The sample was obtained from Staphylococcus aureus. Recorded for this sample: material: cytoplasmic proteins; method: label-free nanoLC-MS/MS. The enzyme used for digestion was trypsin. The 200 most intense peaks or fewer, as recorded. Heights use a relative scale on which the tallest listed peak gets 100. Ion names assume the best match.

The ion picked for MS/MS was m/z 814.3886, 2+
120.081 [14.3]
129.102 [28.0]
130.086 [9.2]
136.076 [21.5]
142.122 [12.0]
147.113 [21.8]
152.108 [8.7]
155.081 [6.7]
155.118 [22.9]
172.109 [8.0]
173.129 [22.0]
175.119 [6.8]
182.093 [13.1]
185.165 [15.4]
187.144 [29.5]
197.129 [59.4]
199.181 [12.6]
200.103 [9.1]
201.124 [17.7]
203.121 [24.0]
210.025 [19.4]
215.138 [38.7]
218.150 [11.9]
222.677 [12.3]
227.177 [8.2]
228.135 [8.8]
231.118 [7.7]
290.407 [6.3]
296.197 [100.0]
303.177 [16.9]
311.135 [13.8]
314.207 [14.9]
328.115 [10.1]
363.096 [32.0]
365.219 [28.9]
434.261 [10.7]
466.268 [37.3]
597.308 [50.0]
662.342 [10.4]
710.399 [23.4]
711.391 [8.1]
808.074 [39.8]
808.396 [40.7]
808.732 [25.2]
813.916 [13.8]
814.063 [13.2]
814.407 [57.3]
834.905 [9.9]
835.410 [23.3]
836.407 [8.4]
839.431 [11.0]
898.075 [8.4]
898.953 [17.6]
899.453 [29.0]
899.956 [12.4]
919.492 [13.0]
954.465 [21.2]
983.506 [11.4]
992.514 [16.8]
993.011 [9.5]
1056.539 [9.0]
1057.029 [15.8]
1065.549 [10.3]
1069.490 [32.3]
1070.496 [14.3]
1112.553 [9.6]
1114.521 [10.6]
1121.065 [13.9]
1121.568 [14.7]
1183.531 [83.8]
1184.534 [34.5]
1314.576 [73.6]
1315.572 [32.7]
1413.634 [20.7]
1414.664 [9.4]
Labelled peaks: 120.081 is immonium F | 129.102 is y1-H2O | 130.086 is y1-NH3 | 147.113 is y1 | 187.144 is a2 | 197.129 is b2-H2O | 201.124 is y2-NH3 | 203.121 is internal VM-CO | 215.138 is b2 | 218.150 is y2 | 231.118 is internal VM | 296.197 is b3-H2O | 314.207 is b3 | 365.219 is y3 | 466.268 is y4 | 597.308 is y5 | 710.399 is y6 | 839.431 is y7 | 954.465 is y8 | 1069.490 is y9 | 1070.496 is y9 isotope | 1183.531 is y10 | 1184.534 is y10 isotope | 1314.576 is y11 | 1315.572 is y11 isotope | 1413.634 is y12
Peptide call: LTVMNDDEIMTFAK
Estimated confidence: very strong
Mods: none; Molecular formula: C70H114N16O24S2; Calculated mass: 1626.7633 Da; Share of listed intensity explained: 53%; Bonds covered: 12 of 13; From protein: Pyridoxal 5'-phosphate synthase subunit PdxS (pdxS, P60797); Protein positions: 175-188; Species: Staphylococcus aureus; Neutral mass: 1626.763 Da; Stretches of unproven order: L1-T2